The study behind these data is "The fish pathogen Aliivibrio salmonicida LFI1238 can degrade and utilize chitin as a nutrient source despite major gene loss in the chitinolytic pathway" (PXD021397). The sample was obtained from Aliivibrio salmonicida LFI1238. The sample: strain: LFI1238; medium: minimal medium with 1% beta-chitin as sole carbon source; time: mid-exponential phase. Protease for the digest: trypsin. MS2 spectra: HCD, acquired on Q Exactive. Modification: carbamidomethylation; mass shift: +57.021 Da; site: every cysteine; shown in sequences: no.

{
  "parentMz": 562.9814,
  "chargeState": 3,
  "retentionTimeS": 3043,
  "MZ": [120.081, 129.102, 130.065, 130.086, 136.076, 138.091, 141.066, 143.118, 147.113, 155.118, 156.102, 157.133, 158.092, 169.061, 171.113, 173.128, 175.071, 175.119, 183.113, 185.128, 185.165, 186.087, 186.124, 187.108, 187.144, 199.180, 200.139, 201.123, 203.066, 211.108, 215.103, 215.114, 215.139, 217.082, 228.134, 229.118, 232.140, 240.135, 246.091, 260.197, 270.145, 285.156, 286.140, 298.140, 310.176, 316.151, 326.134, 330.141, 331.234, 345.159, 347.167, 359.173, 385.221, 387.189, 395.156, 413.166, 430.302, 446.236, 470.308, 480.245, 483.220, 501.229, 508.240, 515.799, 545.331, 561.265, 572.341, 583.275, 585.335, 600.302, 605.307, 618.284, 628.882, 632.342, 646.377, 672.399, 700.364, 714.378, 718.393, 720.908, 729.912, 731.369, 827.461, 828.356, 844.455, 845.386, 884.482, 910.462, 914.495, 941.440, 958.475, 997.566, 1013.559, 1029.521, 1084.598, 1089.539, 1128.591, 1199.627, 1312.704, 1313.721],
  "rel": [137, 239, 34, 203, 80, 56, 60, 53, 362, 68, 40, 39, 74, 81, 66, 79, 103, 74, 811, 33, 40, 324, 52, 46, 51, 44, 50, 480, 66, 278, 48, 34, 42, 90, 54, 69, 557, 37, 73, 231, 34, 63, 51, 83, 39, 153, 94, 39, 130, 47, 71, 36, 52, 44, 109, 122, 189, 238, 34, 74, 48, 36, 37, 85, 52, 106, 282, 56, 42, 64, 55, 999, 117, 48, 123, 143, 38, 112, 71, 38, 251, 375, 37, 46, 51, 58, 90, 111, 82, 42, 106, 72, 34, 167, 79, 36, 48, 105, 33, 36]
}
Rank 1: EVDSIIRDLTDVAIK
Confidence in the match: very strong
Modified residues: none
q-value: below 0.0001
Observed mass: 1685.922 Da
Residues whose order the peaks leave open: E1-V2, R7-L9
Annotated peaks:
mz,ion
201.123,a2+
147.113,y1+
572.341,y10++
211.108,b2-H2O+
729.912,y13++
129.102,y1-H2O+
260.197,y2+
130.086,y1-NH3+
430.302,y4+
316.151,a3+
672.399,y12++
331.234,y3+
646.377,y6+
413.166,b4-H2O+
628.882,y11++
714.378,b13++
910.462,b8-H2O+
326.134,b3-H2O+
515.799,y9++
229.118,b2+
545.331,y5+
385.221,int(IRD)
286.140,int(DVA)
387.189,int(TDVA)
720.908,y13-H2O++
470.308,int(SIIR)
1013.559,y9-NH3+
Probable second peptide in the scan: ANVSEVMNLIGDVDGR, charge 3, m/z 563.62; its peaks: y1+ 175.119, b2+ 186.087, y2+ 232.140, b3+ 285.156, y3+ 347.167, y4+ 446.236, b5+ 501.229, y5+ 561.265, b6+ 600.302, y6+ 618.284, y7+ 731.369, y8+ 844.455, b8+ 845.386, y10+ 1089.539